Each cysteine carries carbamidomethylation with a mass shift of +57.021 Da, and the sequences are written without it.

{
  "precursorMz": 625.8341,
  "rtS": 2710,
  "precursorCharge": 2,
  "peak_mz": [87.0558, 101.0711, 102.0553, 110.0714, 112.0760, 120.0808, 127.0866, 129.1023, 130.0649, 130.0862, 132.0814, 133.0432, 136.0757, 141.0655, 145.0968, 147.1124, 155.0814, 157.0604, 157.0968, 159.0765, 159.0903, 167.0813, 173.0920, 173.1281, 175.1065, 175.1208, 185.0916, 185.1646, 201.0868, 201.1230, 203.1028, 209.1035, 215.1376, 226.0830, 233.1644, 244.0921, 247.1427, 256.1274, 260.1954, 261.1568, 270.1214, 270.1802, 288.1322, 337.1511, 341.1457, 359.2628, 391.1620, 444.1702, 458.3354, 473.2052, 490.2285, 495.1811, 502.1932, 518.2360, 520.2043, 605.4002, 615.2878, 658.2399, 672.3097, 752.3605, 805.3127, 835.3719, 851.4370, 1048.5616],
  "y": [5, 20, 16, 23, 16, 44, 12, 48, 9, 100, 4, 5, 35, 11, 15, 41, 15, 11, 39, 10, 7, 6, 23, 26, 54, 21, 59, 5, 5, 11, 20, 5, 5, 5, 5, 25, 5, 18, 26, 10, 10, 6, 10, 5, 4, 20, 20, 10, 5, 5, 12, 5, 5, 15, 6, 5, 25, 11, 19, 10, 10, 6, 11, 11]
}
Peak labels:
87.0558,imm. N
102.0553,imm. E
120.0808,imm. F
129.1023,y1-H2O
130.0862,y1-NH3
147.1124,y1
175.1065,a2
185.0916,b2-H2O
203.1028,b2
256.1274,b3-H2O
260.1954,y2
359.2628,y3
391.1620,NEF internal
444.1702,AENE internal
458.3354,y4
490.2285,NEFV internal
520.2043,ENEF internal
605.4002,y5
1048.5616,y9
Peptide call: TTAENEFVVLK, 99%
Mods: none | Molecular formula: C56H91N13O19 | Mass error: -1.4 ppm | Explained intensity: 49% | Neutral mass: 1249.654 Da | Order not fixed by the main ion series: A3-E6

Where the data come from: Sample organism: Homo sapiens. Recorded for this sample: material: skin, forearm (sun-exposed). Protein cleavage by trypsin. Instrument for these spectra: LTQ Orbitrap Velos.